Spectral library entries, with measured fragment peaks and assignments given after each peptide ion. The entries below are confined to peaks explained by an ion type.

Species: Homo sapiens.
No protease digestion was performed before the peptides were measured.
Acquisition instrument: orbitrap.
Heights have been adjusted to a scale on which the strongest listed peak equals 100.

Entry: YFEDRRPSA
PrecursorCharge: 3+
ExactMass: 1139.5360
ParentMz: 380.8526
mz_values: [120.081,136.076,274.140,283.145,430.240,480.730,569.315,586.342,684.343,701.368,812.400,813.385,830.411,977.479]
intensity_values: [37,100,3,4,2,2,3,21,11,21,5,11,20,84]
annotation: ["immonium F","immonium Y","y3","a2","y4","y8-NH3++","y5-NH3","y5","y6-NH3","y6","y7-H2O","y7-NH3","y7","y8"]
Probability: 99%

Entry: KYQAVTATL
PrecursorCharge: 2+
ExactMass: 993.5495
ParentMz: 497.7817
mz_values: [132.102,136.076,215.139,233.150,286.176,292.166,299.172,363.167,387.224,420.224,491.261,562.335,590.335,673.366,691.379,762.413]
intensity_values: [84,100,24,67,22,9,16,30,13,9,35,12,28,40,27,14]
annotation: ["y1","immonium Y","y2-H2O","y2","y3-H2O","b2","int(QAV)","int(YQA)","y4-H2O","b3","b4","a5","b5","b6-H2O","b6","b7"]
Probability: 99%

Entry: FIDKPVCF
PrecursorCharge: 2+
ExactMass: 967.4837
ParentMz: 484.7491
mz_values: [120.081,166.086,169.134,197.128,203.085,233.165,244.129,261.160,269.096,300.138,325.223,368.165,440.250,447.207,465.216,593.312,601.340,708.336,821.425]
intensity_values: [100,19,17,17,3,24,5,2,4,12,2,2,2,2,21,3,1,6,1]
annotation: ["immonium F","y1","int(PV-CO)","int(PV)","int(VC)","a2","b4-NH3++","b2","y2","int(PVC)","int(KPV)","y3","int(DKPV)","y4-H2O","y4","y5","b5","y6","y7"]
Probability: 99%

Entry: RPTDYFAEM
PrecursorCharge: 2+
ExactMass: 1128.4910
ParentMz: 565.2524
mz_values: [120.081,136.076,150.058,254.162,261.091,453.209,470.236,633.299,752.373,780.366,823.409,851.404,952.451,980.449]
intensity_values: [100,88,61,7,38,11,62,70,57,75,84,42,46,23]
annotation: ["immonium F","immonium Y","y1","b2","y2-H2O","b4-NH3","b4","b5","a6","b6","a7","b7","a8","b8"]
Probability: 99%

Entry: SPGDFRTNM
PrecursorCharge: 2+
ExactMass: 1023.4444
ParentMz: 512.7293
mz_values: [120.081,150.058,157.097,185.092,469.213,521.252,668.318,783.344,840.368]
intensity_values: [23,7,41,16,13,10,87,28,100]
annotation: ["immonium F","y1","a2","b2","y8++","y4","y5","y6","y7"]
Probability: 99%